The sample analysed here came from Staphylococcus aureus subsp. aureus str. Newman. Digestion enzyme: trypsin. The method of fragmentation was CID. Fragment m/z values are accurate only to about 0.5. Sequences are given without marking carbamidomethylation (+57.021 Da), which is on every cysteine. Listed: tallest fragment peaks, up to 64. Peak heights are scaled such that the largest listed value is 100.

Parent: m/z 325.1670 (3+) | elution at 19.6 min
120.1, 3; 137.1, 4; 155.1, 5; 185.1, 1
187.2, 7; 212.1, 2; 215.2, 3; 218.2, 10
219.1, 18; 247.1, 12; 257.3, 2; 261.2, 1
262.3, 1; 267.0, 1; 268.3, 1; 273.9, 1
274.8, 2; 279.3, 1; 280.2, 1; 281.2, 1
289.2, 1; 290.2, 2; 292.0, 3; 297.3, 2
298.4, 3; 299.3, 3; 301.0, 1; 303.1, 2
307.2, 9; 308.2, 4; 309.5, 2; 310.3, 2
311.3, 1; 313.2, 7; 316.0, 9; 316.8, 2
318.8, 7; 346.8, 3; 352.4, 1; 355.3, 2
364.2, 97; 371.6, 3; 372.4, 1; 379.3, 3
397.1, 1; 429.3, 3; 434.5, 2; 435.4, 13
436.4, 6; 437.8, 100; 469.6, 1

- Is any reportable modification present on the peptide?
  Yes - a heavy SILAC label on R7.

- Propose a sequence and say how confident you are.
  VFYQHNR[Label:13C(6)15N(4)] - 95%

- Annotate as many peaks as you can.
  Imm-F (120.1), b2+ (247.1), y2+ (299.3), y5++ (364.2), y6++ (437.8)